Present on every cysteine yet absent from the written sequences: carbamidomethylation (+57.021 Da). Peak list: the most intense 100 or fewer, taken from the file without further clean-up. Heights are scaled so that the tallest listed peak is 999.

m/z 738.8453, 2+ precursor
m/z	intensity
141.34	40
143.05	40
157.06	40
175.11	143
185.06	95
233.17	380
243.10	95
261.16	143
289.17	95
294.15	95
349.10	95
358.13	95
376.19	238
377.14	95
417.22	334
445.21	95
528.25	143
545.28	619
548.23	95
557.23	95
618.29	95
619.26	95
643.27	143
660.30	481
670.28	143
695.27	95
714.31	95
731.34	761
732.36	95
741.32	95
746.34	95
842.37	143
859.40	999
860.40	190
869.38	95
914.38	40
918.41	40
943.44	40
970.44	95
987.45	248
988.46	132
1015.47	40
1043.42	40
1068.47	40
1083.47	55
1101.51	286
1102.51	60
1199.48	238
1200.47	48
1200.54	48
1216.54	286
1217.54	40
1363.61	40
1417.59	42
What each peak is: 289.17 y2, 417.22 y3, 545.28 y4, 660.30 y5, 731.34 y6, 859.40 y7, 987.45 y8, 1101.51 y9, 1216.54 y10, 1363.61 y11, 261.16 b2, 376.19 b3, 618.29 b5, 746.34 b6, 528.25 y4-NH3, 643.27 y5-NH3, 714.31 y6-NH3, 842.37 y7-NH3, 970.44 y8-NH3, 1199.48 y10-NH3, 1043.42 b9-NH3, 233.17 a2, 377.14 FDN internal, 860.40 y7 iso1, 988.46 y8 iso1, 1102.51 y9 iso1, 1217.54 y10 iso1
Call: LFDNQQADQQNR, 0.99
Modified residues: none
Share of listed intensity explained: 76%
Backbone bonds with an ion: 10 of 11
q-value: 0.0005

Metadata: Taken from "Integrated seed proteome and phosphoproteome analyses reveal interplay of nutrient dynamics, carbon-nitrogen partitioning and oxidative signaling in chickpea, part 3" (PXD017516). The sample derives from Cicer arietinum. Recorded for this sample: material: seed; extract: TiO2 phosphopeptide enrichment. For digestion, trypsin was used. The data come from TripleTOF 6600.